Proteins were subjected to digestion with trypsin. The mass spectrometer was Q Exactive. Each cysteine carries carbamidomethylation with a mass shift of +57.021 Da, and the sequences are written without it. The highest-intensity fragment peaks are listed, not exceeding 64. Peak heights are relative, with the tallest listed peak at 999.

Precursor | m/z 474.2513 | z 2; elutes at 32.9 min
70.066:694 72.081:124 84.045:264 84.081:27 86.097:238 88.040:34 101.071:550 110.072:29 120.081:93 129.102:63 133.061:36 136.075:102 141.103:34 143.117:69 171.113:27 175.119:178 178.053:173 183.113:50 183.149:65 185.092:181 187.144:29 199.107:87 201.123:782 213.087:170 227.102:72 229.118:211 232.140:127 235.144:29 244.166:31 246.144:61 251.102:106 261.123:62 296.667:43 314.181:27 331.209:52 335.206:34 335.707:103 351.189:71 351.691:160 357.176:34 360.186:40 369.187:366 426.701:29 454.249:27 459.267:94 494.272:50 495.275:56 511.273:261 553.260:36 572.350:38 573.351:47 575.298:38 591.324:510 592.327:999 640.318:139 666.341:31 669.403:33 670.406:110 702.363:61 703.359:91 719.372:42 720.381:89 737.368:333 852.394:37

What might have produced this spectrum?
DLQPYVGR (99%)

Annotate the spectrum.
70.066  immonium P
72.081  immonium V
84.045  immonium Q-NH3
86.097  immonium L/I
88.040  a1
101.071  immonium Q
136.075  immonium Y
175.119  y1
201.123  a2
229.118  b2
232.140  y2
314.181  y3-NH3
331.209  y3
357.176  b3
494.272  y4
591.324  y5
702.363  y6-NH3

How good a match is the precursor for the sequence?
Error +0.9 ppm vs. calculated m/z 474.2509.